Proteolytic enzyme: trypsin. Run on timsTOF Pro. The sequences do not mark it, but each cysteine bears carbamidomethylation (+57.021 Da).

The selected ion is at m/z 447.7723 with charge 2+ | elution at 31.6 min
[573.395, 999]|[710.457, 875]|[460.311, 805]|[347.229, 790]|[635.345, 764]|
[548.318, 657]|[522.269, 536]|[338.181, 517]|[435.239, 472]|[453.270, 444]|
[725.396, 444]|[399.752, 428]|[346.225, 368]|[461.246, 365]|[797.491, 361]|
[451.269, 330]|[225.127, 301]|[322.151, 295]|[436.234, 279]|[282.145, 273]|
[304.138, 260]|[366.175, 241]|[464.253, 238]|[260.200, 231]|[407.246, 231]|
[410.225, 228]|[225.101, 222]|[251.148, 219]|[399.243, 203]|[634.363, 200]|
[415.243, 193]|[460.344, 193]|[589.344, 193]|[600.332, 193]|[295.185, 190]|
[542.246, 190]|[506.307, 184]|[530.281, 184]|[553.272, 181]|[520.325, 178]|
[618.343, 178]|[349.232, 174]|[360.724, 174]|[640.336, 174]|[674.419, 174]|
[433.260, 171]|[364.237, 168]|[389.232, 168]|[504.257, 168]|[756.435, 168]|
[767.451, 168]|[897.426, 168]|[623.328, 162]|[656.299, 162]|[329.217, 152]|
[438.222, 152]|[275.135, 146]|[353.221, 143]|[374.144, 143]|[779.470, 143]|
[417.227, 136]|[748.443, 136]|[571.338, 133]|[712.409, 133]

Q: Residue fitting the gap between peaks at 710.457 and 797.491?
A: The difference is 87.034, which corresponds to serine (S), residue mass 87.032.

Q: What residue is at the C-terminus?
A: K, that is, lysine.

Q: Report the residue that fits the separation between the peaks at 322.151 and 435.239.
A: The separation is 113.088, consistent with leucine or isoleucine (L/I) at residue mass 113.084.

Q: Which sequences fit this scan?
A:
#1 PSHLISLK (secure, 99%)

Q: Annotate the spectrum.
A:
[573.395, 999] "y5"|[710.457, 875] "y6"|[460.311, 805] "y4"|[347.229, 790] "y3"|[635.345, 764] "b6"|
[548.318, 657] "b5"|[522.269, 536] "none"|[338.181, 517] "internal-SHL"|[435.239, 472] "b4"|[453.270, 444] "none"|
[725.396, 444] "none"|[399.752, 428] "none"|[346.225, 368] "none"|[461.246, 365] "none"|[797.491, 361] "y7"|
[451.269, 330] "internal-SHLI"|[225.127, 301] "none"|[322.151, 295] "b3"|[436.234, 279] "none"|[282.145, 273] "none"|
[304.138, 260] "b3-H2O"|[366.175, 241] "none"|[464.253, 238] "none"|[260.200, 231] "y2"|[407.246, 231] "none"|
[410.225, 228] "none"|[225.101, 222] "none"|[251.148, 219] "none"|[399.243, 203] "y7^2"|[634.363, 200] "none"|
[415.243, 193] "none"|[460.344, 193] "none"|[589.344, 193] "none"|[600.332, 193] "none"|[295.185, 190] "none"|
[542.246, 190] "none"|[506.307, 184] "none"|[530.281, 184] "none"|[553.272, 181] "none"|[520.325, 178] "a5"|
[618.343, 178] "none"|[349.232, 174] "none"|[360.724, 174] "none"|[640.336, 174] "none"|[674.419, 174] "none"|
[433.260, 171] "none"|[364.237, 168] "internal-HLI"|[389.232, 168] "none"|[504.257, 168] "none"|[756.435, 168] "none"|
[767.451, 168] "none"|[897.426, 168] "none"|[623.328, 162] "none"|[656.299, 162] "none"|[329.217, 152] "y3-H2O"|
[438.222, 152] "none"|[275.135, 146] "none"|[353.221, 143] "none"|[374.144, 143] "none"|[779.470, 143] "y7-H2O"|
[417.227, 136] "b4-H2O"|[748.443, 136] "b7"|[571.338, 133] "none"|[712.409, 133] "none"

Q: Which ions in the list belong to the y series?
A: y2, y3, y4, y5, y6 and y7.

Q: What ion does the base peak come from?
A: m/z 573.395: y5, the last 5 residues (LISLK), charge 1+.